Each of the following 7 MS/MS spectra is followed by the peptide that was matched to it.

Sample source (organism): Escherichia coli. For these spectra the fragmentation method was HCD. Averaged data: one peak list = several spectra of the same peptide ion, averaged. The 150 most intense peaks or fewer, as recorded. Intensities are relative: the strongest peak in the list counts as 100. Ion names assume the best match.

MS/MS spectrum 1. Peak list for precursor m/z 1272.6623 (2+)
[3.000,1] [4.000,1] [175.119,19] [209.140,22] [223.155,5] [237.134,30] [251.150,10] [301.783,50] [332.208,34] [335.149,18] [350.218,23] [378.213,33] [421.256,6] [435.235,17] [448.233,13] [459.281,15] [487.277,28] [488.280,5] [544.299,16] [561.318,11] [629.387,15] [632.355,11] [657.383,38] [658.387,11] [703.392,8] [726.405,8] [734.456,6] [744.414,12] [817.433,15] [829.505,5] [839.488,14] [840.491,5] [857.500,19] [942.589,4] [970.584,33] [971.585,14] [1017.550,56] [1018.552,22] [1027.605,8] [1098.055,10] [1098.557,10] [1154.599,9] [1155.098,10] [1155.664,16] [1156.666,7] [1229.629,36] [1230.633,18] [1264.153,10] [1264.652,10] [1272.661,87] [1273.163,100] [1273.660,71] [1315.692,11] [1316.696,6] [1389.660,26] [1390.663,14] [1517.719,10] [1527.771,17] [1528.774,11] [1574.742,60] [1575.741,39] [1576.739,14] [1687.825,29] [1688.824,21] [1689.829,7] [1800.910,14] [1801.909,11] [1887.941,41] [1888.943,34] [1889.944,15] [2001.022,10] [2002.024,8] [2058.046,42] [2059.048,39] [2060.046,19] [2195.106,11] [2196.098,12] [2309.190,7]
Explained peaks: {"1273.163": "precursor^2+ isotope", "1272.661": "precursor^2+", "1273.660": "precursor^2+ 2nd isotope", "1574.742": "y14", "1017.550": "y9", "2058.046": "y19", "1887.941": "y17", "1575.741": "y14 isotope", "2059.048": "y19 isotope", "657.383": "b6", "1229.629": "y11", "1888.943": "y17 isotope", "332.208": "b3-18", "970.584": "b9", "237.134": "b2", "1687.825": "y15", "487.277": "b4", "1389.660": "y12", "350.218": "b3", "209.140": "a2", "1018.552": "y9 isotope", "1688.824": "y15 isotope", "175.119": "y1", "2060.046": "y19 2nd isotope", "857.500": "b8", "335.149": "y2", "1230.633": "y11 isotope", "1527.771": "b14", "544.299": "b5", "1155.664": "b11", "629.387": "a6", "459.281": "a4", "817.433": "y7", "1889.944": "y17 2nd isotope", "839.488": "b8-18", "1390.663": "y12 isotope", "1576.739": "y14 2nd isotope", "1800.910": "y16", "971.585": "b9 isotope", "448.233": "y3", "2196.098": "y20 isotope", "744.414": "b7", "1801.909": "y16 isotope", "2195.106": "y20", "561.318": "y4", "1528.774": "b14 isotope", "658.387": "b6 isotope", "1315.692": "b12", "632.355": "y5", "2001.022": "y18", "1517.719": "y13", "1098.055": "y20^2+", "1264.153": "precursor-17^2+", "1098.557": "y20^2+ isotope", "1155.098": "y21^2+ isotope", "251.150": "LH internal", "1264.652": "precursor-17^2+ isotope", "1154.599": "y21^2+", "703.392": "y6", "726.405": "b7-18", "1027.605": "b10", "2002.024": "y18 isotope", "1156.666": "b11 isotope", "1689.829": "y15 2nd isotope", "421.256": "LHGI internal", "1316.696": "b12 isotope", "488.280": "b4 isotope", "223.155": "LH-28 internal", "829.505": "a8", "840.491": "b8-18 isotope", "942.589": "a9"}
ID: HVLHGISLLGQC(cam)PDSINAALIC(cam)R
Confidence: confident, 99%
PTMs: carbamidomethylation on C12 and carbamidomethylation on C22
Monoisotopic mass: 2543.3101 Da
Protein: Bifunctional aspartokinase/homoserine dehydrogenase 1 (thrA, P00561)
Residues: 103-125
Stretches of unproven order: H1-V2, P13-D14, S15-I16

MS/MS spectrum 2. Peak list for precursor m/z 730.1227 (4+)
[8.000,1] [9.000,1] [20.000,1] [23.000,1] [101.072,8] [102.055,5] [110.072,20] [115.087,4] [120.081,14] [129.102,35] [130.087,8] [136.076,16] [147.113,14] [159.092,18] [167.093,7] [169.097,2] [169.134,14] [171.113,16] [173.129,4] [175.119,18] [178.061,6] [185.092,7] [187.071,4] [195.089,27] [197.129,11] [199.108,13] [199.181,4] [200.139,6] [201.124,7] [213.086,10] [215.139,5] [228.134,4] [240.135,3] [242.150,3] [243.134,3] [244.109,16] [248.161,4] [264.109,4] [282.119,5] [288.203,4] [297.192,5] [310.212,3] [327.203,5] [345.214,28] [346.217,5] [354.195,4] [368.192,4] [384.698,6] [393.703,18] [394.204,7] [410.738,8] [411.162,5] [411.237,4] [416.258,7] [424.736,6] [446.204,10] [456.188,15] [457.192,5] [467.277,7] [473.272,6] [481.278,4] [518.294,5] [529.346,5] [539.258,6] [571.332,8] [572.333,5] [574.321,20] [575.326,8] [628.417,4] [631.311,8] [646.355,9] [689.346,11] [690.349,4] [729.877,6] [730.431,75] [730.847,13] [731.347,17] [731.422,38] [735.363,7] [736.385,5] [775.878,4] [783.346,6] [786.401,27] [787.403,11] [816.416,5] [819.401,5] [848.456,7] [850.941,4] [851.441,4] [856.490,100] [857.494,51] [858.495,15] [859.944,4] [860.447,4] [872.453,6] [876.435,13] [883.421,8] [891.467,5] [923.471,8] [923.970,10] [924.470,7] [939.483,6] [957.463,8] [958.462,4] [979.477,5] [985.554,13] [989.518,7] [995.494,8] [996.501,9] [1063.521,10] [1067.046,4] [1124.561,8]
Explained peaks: {"129.102": "y1-18", "345.214": "y3", "195.089": "b2", "786.401": "y8", "110.072": "immonium H", "574.321": "y6", "393.703": "y8^2+", "120.081": "immonium F", "147.113": "y1", "787.403": "y8 isotope", "689.346": "y7", "957.463": "y10", "883.421": "y9-17", "130.087": "y1-17", "575.326": "y6 isotope", "167.093": "a2", "394.204": "y8^2+ isotope", "848.456": "b8", "539.258": "b5", "473.272": "y5", "424.736": "b8^2+", "384.698": "y8-18^2+", "282.119": "b3", "411.162": "b4", "102.055": "immonium E", "327.203": "y3-18", "346.217": "y3 isotope", "859.944": "b16^2+", "690.349": "y7 isotope", "851.441": "b16-18^2+ isotope", "481.278": "b9^2+", "958.462": "y10 isotope", "850.941": "b16-18^2+", "368.192": "b7^2+", "228.134": "y5-18^2+", "860.447": "b16^2+ isotope", "248.161": "y2", "264.109": "b3-18", "310.212": "PVL internal"}
ID: GHSEKPVLLSVEGHFTLEGNPDTGAPTK
Confidence: confident, 99%
PTMs: none
Monoisotopic mass: 2916.4618 Da
Protein: Lipoprotein NlpE (nlpE, P40710)
Residues: 188-215
Stretches of unproven order: G1-H2, P6-V7, S10-T16, L17-E18, G19-N20, G24-A25

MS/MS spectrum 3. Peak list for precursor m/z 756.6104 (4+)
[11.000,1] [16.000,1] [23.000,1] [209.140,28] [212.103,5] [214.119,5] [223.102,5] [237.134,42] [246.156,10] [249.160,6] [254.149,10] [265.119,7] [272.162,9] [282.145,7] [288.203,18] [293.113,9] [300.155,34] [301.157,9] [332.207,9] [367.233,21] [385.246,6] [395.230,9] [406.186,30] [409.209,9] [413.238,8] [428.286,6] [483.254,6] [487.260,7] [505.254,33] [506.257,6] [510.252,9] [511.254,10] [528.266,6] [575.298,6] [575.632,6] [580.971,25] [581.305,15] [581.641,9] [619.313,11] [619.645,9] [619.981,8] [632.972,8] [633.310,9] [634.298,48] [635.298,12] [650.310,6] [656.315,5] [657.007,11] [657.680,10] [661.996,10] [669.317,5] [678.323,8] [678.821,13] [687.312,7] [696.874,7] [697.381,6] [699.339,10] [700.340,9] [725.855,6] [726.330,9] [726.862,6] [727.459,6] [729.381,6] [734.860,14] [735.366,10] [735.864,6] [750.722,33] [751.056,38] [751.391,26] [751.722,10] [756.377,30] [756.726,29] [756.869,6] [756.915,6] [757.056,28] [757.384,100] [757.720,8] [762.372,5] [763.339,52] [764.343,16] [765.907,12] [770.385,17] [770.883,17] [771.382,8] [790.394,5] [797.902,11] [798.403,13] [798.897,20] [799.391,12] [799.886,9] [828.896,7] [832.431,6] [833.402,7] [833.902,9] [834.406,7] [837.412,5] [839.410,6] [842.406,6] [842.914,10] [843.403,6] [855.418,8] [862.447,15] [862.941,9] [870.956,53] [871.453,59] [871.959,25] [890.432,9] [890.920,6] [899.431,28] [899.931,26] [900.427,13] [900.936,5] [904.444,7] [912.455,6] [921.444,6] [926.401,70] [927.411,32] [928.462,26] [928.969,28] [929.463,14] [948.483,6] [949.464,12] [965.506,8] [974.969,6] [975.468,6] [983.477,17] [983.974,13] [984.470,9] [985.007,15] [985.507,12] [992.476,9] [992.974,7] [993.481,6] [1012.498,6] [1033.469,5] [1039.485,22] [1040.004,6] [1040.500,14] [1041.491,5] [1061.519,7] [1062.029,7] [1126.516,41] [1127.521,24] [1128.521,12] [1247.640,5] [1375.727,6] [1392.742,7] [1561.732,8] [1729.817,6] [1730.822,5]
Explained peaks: {"926.401": "y7", "763.339": "y6", "634.298": "y5", "237.134": "b2", "1126.516": "y9", "505.254": "y4", "927.411": "y7 isotope", "406.186": "y3", "209.140": "a2", "1127.521": "y9 isotope", "1039.485": "y8", "798.897": "b15^2+", "770.883": "b14^2+ isotope", "770.385": "b14^2+", "764.343": "y6 isotope", "734.860": "b13^2+", "1040.500": "y8 isotope", "1128.521": "y9 2nd isotope", "949.464": "b18^2+", "635.298": "y5 isotope", "799.391": "b15^2+ isotope", "735.366": "b13^2+ isotope", "246.156": "y2", "254.149": "GTL-18 internal", "842.914": "b16^2+ isotope", "332.207": "b3-18", "726.330": "b6", "293.113": "YE internal", "272.162": "GTL internal", "799.886": "b15^2+ 2nd isotope", "833.902": "b16-17^2+", "510.252": "b4", "771.382": "b14^2+ 2nd isotope", "678.323": "b12^2+", "833.402": "b16-18^2+", "265.119": "YE-28 internal", "834.406": "b16-17^2+ isotope", "843.403": "b16^2+ 2nd isotope", "725.855": "b13-18^2+", "506.257": "y4 isotope", "890.920": "b17-18^2+", "839.410": "b7", "842.406": "b16^2+", "735.864": "b13^2+ 2nd isotope", "1041.491": "y8 2nd isotope", "790.394": "b15-17^2+", "669.317": "b12-18^2+"}
ID: HVLC(cam)TDISRDGTLAGSN(deam)VSLYEEVC(cam)AR
Confidence: confident, 99%
PTMs: carbamidomethylation on C4, deamidation on N17 and carbamidomethylation on C25
Monoisotopic mass: 3022.4124 Da
Protein: 1-(5-phosphoribosyl)-5-[(5-phosphoribosylamino)methylideneamino] imidazole-4-carboxamide isomerase (hisA, P10371)
Residues: 167-193
Stretches of unproven order: H1-V2, L3-C4, T5-D6, S8-T12, N17-V18, A26-R27

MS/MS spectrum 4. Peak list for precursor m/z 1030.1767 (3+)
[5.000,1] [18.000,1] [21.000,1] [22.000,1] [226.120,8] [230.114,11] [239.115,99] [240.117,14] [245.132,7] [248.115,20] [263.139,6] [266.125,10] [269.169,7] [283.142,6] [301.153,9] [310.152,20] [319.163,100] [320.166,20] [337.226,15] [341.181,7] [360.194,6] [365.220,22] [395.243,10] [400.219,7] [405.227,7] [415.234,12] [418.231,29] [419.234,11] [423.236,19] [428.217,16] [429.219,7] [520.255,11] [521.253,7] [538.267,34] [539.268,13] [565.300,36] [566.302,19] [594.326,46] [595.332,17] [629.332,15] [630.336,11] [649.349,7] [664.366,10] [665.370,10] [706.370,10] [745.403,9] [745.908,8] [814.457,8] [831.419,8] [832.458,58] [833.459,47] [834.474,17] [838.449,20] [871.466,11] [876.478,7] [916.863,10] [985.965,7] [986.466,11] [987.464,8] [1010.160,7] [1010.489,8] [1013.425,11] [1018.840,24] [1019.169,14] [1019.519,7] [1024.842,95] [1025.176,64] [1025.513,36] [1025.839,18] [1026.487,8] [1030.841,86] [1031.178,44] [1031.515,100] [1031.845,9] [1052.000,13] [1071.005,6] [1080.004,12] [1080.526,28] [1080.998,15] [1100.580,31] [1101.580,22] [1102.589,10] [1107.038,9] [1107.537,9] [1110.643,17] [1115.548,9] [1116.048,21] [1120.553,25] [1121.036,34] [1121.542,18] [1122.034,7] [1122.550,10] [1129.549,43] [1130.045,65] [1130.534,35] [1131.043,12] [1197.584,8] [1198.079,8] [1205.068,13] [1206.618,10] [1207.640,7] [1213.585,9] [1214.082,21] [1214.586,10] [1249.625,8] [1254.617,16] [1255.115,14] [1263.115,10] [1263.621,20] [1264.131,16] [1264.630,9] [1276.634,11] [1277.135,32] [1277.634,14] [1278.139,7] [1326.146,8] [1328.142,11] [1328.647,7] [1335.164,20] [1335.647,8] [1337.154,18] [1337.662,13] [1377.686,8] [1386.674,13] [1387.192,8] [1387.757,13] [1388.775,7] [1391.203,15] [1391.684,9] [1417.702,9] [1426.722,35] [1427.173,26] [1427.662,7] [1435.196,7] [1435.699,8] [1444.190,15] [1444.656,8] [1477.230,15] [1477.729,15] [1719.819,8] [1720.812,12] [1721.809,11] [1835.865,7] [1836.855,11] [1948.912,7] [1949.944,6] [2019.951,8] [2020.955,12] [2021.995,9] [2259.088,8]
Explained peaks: {"319.163": "y3", "239.115": "b2", "832.458": "y8", "833.459": "y8 isotope", "565.300": "y5", "538.267": "b5", "418.231": "y4", "310.152": "b3", "320.166": "y3 isotope", "423.236": "b4", "566.302": "y5 isotope", "834.474": "y8 2nd isotope", "629.332": "PAVFVN(deam) internal", "240.117": "b2 isotope", "539.268": "b5 isotope", "415.234": "PAVF internal", "419.234": "y4 isotope", "520.255": "b5-18", "630.336": "PAVFVN(deam) internal isotope", "664.366": "y6", "395.243": "a4", "301.153": "y3-18", "405.227": "b4-18", "400.219": "y4-18", "521.253": "b5-18 isotope"}
ID: HTAIDGGTFQNEITDRNVMGVPAVFVN(deam)GK
Confidence: fairly confident, 90%
PTMs: deamidation on N27
Monoisotopic mass: 3087.5084 Da
Protein: Alkyl hydroperoxide reductase subunit F (ahpF, P35340)
Residues: 151-179
Stretches of unproven order: H1-T2, G6-V21, P22-A23, N27-K29

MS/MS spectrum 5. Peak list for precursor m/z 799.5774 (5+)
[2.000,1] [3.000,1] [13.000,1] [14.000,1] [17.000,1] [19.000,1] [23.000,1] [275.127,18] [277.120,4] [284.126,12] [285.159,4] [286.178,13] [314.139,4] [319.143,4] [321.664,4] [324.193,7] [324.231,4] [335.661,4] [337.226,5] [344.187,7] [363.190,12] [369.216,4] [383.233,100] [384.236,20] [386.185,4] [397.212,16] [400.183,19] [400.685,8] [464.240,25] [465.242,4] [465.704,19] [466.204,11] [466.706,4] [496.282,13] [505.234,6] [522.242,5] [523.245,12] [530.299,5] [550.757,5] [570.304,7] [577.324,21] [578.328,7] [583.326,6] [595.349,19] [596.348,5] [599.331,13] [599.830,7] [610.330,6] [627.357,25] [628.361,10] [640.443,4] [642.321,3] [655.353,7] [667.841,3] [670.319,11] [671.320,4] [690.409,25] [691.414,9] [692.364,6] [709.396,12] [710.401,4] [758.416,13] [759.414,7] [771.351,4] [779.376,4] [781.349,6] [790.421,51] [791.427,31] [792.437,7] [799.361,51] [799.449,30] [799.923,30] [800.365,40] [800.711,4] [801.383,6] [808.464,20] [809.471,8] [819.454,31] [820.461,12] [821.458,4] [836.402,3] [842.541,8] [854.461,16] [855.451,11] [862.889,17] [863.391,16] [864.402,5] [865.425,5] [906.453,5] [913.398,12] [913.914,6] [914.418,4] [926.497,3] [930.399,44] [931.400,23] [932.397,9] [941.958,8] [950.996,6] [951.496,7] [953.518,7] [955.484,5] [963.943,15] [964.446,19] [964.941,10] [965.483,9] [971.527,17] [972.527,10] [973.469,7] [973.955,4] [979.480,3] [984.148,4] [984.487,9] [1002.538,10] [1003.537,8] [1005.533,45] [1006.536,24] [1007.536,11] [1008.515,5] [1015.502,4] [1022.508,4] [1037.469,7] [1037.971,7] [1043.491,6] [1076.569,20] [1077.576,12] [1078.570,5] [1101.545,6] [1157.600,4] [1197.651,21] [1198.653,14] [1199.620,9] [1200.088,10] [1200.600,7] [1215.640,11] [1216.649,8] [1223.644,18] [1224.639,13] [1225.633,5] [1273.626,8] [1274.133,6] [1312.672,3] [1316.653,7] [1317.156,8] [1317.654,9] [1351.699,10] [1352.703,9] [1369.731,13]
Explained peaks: {"1005.533": "y8", "930.399": "b7", "819.454": "y7", "464.240": "y4", "690.409": "y6", "1006.536": "y8 isotope", "931.400": "b7 isotope", "577.324": "y5", "1076.569": "y9", "400.183": "b6^2+", "465.704": "b7^2+", "1223.644": "y10", "275.127": "b2", "1224.639": "y10 isotope", "820.461": "y7 isotope", "1077.576": "y9 isotope", "523.245": "b4", "363.190": "y3", "670.319": "b5", "466.204": "b7^2+ isotope", "1007.536": "y8 2nd isotope", "1351.699": "y11", "984.487": "y25^3+", "691.414": "y6 isotope", "1317.654": "y22^2+ 2nd isotope", "932.397": "b7 2nd isotope", "1352.703": "y11 isotope", "400.685": "b6^2+ isotope", "1317.156": "y22^2+ isotope", "1316.653": "y22^2+", "578.328": "y5 isotope", "1043.491": "b8", "781.349": "b6-18", "505.234": "b4-18", "522.242": "b8^2+", "1225.633": "y10 2nd isotope", "1078.570": "y9 2nd isotope", "550.757": "b9^2+", "671.320": "b5 isotope", "465.242": "y4 isotope", "335.661": "b5^2+", "386.185": "HTF internal", "1015.502": "a8", "466.706": "b7^2+ 2nd isotope", "821.458": "y7 2nd isotope", "642.321": "a5", "667.841": "y11-17^2+"}
ID: HHTFFEMLGN(deam)FSFGDYFKHDAIQFAWELLTSEK
Confidence: confident, 99%
PTMs: deamidation on N10
Monoisotopic mass: 3992.8508 Da
Protein: Alanine--tRNA ligase (alaS, P00957)
Residues: 87-119
Stretches of unproven order: T3-F4, N10-F11, S12-I22, S31-K33

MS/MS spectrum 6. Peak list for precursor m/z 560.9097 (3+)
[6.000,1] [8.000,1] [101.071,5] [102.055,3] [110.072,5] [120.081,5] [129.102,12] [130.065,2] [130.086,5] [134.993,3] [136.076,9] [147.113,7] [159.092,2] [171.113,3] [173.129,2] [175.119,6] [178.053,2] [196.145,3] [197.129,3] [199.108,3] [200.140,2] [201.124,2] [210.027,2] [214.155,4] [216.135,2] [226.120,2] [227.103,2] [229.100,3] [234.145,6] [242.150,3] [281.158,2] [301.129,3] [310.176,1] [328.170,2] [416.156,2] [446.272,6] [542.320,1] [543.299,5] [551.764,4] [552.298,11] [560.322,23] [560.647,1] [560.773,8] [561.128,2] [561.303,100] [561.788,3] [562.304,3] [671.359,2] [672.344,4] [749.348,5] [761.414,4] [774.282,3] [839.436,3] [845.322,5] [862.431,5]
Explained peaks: {"129.102": "y1-18", "136.076": "immonium Y", "147.113": "y1", "234.145": "y2", "110.072": "immonium H", "543.299": "y5-18", "130.086": "y1-17", "101.071": "immonium Q", "845.322": "b7", "672.344": "y6-17", "774.282": "b6", "301.129": "b2", "216.135": "y2-18", "671.359": "y6-18", "159.092": "immonium W", "328.170": "PMV internal", "416.156": "b3", "281.158": "y5^2+"}
ID: HYDWN(deam)GAM(ox)QPMVSK
Confidence: confident, 98%
PTMs: deamidation on N5 and oxidation on M8
Monoisotopic mass: 1679.7072 Da
Protein: Penicillin-binding protein activator LpoB (lpoB, P0AB38)
Residues: 77-90
Stretches of unproven order: H1-Y2, W4-G6, M8-Q9, P10-V12

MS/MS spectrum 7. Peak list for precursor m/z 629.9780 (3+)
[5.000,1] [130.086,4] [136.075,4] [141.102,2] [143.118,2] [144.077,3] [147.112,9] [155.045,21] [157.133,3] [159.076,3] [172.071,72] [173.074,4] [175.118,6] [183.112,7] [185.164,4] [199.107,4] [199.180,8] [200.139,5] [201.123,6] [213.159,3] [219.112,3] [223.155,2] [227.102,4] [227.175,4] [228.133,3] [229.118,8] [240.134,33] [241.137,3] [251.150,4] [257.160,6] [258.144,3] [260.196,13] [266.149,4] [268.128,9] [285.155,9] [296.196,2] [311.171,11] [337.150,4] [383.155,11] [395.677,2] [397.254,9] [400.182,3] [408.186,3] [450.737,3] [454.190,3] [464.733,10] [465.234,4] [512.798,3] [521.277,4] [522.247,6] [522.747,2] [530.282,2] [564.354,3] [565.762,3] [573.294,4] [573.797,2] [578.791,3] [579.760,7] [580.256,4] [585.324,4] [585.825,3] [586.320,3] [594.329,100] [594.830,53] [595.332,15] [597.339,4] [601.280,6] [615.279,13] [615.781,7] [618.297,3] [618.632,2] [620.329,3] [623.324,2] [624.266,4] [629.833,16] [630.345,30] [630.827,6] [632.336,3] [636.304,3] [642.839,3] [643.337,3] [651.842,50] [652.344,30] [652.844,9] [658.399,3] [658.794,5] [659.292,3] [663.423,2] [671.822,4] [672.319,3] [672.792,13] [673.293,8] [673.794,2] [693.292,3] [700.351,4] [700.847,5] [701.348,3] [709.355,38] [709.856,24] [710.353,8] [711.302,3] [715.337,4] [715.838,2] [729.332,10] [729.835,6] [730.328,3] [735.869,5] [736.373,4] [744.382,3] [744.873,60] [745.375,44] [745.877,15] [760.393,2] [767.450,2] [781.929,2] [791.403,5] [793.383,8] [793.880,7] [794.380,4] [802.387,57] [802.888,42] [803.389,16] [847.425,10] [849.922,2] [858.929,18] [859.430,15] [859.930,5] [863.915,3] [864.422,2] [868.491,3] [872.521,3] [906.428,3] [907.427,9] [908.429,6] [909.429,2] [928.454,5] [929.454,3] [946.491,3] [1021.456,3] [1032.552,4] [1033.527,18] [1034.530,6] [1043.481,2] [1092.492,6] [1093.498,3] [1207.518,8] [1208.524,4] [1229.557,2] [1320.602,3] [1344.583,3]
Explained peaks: {"594.329": "y10^2+", "172.071": "b2", "744.873": "y13^2+", "802.387": "y14^2+", "594.830": "y10^2+ isotope", "651.842": "y11^2+", "745.375": "y13^2+ isotope", "802.888": "y14^2+ isotope", "709.355": "y12^2+", "652.344": "y11^2+ isotope", "709.856": "y12^2+ isotope", "155.045": "b2-17", "858.929": "y15^2+", "803.389": "y14^2+ 2nd isotope", "595.332": "y10^2+ 2nd isotope", "859.430": "y15^2+ isotope", "745.877": "y13^2+ 2nd isotope", "260.196": "y2", "383.155": "b4-17", "397.254": "y3", "147.112": "y1", "285.155": "b3", "268.128": "b3-17", "652.844": "y11^2+ 2nd isotope", "229.118": "LD internal", "793.383": "y14-18^2+", "710.353": "y12^2+ 2nd isotope", "793.880": "y14-18^2+ isotope", "201.123": "LD-28 internal", "257.160": "a3", "859.930": "y15^2+ 2nd isotope", "735.869": "y13-18^2+", "200.139": "NL-28 internal", "700.847": "y12-17^2+", "597.339": "y5", "130.086": "y1-17", "794.380": "y14-18^2+ 2nd isotope", "251.150": "HI internal", "585.324": "y10-18^2+", "736.373": "y13-18^2+ isotope", "173.074": "b2 isotope", "700.351": "y12-18^2+", "136.075": "immonium Y", "643.337": "y11-18^2+ isotope", "144.077": "a2", "586.320": "y10-18^2+ 2nd isotope", "642.839": "y11-18^2+", "400.182": "b4", "454.190": "b5-17", "585.825": "y10-18^2+ isotope", "228.133": "NL internal", "159.076": "TG internal", "701.348": "y12-17^2+ isotope", "512.798": "y9^2+", "868.491": "y8", "849.922": "y15-18^2+", "223.155": "HI-28 internal"}
ID: GNLDAN(deam)N(deam)YRTGIAEHIK
Confidence: confident, 99%
PTMs: deamidation on N6 and deamidation on N7
Monoisotopic mass: 1886.9123 Da
Protein: 5-methyltetrahydropteroyltriglutamate--homocysteine methyltransferase (metE, P25665)
Residues: 450-466
Stretches of unproven order: G1-N2, T10-I12, A13-E14